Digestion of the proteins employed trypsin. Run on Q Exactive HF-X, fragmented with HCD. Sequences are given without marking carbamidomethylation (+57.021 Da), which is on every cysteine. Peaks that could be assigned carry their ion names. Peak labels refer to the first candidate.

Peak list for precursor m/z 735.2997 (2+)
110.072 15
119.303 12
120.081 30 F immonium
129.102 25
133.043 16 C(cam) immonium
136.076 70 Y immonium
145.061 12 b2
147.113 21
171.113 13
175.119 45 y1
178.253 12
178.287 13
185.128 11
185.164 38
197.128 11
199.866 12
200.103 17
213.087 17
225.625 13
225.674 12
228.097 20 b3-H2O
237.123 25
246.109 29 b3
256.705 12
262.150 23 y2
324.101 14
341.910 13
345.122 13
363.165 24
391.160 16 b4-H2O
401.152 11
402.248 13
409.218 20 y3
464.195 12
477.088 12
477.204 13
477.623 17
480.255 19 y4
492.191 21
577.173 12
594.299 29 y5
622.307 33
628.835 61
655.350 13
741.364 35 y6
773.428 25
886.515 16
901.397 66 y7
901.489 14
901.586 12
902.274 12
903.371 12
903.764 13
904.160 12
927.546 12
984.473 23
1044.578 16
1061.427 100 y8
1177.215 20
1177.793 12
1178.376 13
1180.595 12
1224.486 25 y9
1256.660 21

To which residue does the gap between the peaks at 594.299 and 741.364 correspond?
A residue mass of 147.068, that of phenylalanine (F), matches the observed gap of 147.065.

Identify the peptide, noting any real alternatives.
SGTYCCFNAFSR [99%]

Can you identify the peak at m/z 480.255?
m/z 480.255 is due to y4, that is, the last 4 residues (AFSR), charge 1+.

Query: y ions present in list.
y1, y2, y3, y4, y5, y6, y7, y8 and y9.

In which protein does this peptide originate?
Tetratricopeptide repeat-containing domain (A0A0F7SHS3), residues 98 to 109.